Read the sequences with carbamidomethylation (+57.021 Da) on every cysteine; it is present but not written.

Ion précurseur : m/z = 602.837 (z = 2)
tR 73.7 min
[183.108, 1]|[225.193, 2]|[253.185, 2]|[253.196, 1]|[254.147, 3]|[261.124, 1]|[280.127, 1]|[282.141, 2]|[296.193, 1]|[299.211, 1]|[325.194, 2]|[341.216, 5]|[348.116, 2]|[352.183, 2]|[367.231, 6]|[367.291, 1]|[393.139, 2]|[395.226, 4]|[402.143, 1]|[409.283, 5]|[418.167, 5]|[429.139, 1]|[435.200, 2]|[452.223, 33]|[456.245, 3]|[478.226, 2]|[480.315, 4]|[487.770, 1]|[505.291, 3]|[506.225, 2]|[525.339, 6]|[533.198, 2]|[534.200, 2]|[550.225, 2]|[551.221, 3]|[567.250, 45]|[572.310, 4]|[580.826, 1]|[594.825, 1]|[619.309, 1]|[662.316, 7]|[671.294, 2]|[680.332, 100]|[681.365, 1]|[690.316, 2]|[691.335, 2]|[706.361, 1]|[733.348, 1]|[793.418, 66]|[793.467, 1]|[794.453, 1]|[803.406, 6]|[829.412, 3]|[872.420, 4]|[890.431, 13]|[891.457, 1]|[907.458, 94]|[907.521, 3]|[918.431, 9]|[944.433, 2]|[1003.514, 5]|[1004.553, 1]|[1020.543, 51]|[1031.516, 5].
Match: ALLNLLDNYR
Assignment confidence: almost certain, 99%
Molecular formula: C54H89N15O16
Calculated mass: 1203.6612 Da
Share of listed intensity explained: 80%
Backbone bonds with an ion: 6 of 9
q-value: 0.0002
Measured neutral mass: 1203.659 Da
Ion assignments:
* 341.216 = int. LLN
* 393.139 = int. DNY
* 395.226 = b4-NH3
* 435.200 = y3-NH3
* 452.223 = y3
* 456.245 = int. NLLD
* 506.225 = int. LDNY
* 525.339 = b5
* 550.225 = y4-NH3
* 567.250 = y4
* 662.316 = y5-H2O
* 680.332 = y5
* 793.418 = y6
* 890.431 = y7-NH3
* 907.458 = y7
* 1003.514 = y8-NH3
* 1020.543 = y8

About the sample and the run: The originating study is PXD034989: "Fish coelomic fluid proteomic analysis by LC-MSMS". The peptides come from proteins digested with trypsin. Instrument used: timsTOF Pro.